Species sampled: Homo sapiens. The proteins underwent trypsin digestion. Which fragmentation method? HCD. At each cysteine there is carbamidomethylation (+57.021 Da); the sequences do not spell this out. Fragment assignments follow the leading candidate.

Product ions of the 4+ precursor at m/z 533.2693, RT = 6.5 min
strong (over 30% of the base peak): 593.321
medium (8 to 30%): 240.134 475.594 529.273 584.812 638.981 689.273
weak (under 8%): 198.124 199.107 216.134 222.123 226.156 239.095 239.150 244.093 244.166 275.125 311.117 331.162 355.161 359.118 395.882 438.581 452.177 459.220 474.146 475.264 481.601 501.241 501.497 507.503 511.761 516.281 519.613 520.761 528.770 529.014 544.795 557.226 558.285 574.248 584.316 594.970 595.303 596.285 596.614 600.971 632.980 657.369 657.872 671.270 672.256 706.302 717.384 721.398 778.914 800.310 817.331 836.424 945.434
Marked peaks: 198.124 (b2-H2O); 199.107 (b2-NH3); 216.134 (b2); 226.156 (int(KP)); 244.093 (int(DQ)); 331.162 (b3); 359.118 (int(DQD)); 395.882 (y11+++); 438.581 (y12+++); 459.220 (b4); 474.146 (int(DQDD)); 516.281 (y9++); 519.613 (y14+++); 528.770 (precursor-H2O++++); 529.014 (precursor-NH3++++); 544.795 (y10++); 557.226 (b5-NH3); 574.248 (b5); 584.316 (y11-H2O++); 584.812 (y11-NH3++); 593.321 (y11++); 638.981 (y17+++); 657.369 (y12++); 657.872 (y12++ M+1); 671.270 (b6-H2O); 689.273 (b6); 721.398 (y13++); 778.914 (y14++); 800.310 (b7-NH3); 817.331 (b7); 836.424 (y15++); 945.434 (b8)
Sequence: SKDQDDQKPGPSERSRATK
Probability: 99%
Modified residues: none
Explained intensity: 69%
Bonds covered: 9 of 18
Organism: Homo sapiens
Order not fixed by the main ion series: S1-K2, P11-K19